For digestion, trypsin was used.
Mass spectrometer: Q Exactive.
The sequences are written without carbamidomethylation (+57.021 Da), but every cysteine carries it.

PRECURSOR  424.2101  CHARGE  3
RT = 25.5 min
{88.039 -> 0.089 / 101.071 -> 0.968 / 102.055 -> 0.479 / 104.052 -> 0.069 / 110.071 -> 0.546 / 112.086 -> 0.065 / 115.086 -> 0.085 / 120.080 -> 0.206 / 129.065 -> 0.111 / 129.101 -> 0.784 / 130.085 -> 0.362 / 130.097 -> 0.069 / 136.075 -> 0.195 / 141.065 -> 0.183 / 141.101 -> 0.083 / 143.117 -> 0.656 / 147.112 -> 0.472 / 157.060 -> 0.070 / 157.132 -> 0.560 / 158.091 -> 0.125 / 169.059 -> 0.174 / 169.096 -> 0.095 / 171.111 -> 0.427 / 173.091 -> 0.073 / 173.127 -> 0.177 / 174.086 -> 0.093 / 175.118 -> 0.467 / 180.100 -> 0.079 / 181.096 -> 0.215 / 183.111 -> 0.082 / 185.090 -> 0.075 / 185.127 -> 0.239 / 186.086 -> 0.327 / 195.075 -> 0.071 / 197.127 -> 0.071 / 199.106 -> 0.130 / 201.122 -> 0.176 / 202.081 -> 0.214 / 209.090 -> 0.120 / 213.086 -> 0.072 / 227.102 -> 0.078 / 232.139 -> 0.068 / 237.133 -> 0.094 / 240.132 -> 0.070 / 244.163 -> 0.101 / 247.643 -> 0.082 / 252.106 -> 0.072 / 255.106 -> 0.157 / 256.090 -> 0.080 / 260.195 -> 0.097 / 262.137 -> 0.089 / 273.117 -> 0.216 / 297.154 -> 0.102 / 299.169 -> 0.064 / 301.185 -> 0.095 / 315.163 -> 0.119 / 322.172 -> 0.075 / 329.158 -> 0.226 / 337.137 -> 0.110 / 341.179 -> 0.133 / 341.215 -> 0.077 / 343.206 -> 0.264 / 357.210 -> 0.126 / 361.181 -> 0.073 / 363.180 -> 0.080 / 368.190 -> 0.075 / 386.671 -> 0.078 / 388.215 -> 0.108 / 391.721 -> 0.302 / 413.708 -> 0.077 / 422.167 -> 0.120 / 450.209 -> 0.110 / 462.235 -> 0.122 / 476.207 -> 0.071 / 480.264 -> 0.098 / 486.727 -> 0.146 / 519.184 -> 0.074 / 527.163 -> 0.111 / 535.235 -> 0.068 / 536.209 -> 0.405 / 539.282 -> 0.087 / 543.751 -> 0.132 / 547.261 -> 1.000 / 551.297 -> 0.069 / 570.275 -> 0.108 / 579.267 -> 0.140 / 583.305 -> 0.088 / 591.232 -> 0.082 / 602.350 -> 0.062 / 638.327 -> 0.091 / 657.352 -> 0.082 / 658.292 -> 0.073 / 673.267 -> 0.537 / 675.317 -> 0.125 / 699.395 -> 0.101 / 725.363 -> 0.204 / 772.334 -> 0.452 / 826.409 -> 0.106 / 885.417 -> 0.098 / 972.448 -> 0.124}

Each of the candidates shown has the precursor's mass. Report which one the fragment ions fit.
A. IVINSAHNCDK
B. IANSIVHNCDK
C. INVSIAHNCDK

Choice B, IANSIVHNCDK.

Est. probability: 0.99
Fragment assignments:
| m/z | ion |
|---|---|
| 88.039 | imm. D |
| 110.071 | imm. H |
| 129.101 | y(1)-18 |
| 130.085 | y(1)-17 |
| 147.112 | y(1) |
| 157.132 | a(2) |
| 185.127 | b(2) |
| 255.106 | ANS-18 internal |
| 262.137 | y(2) |
| 273.117 | ANS internal |
| 297.154 | NSI-18 internal |
| 299.169 | b(3) |
| 315.163 | NSI internal |
| 337.137 | y(5)^2 |
| 368.190 | b(4)-18 |
| 386.671 | y(6)^2 |
| 422.167 | y(3) |
| 486.727 | y(8)^2 |
| 519.184 | y(4)-17 |
| 527.163 | HNCD internal |
| 535.235 | y(9)-17^2 |
| 536.209 | y(4) |
| 543.751 | y(9)^2 |
| 579.267 | y(10)^2 |
| 673.267 | y(5) |
| 772.334 | y(6) |
| 885.417 | y(7) |
| 972.448 | y(8) |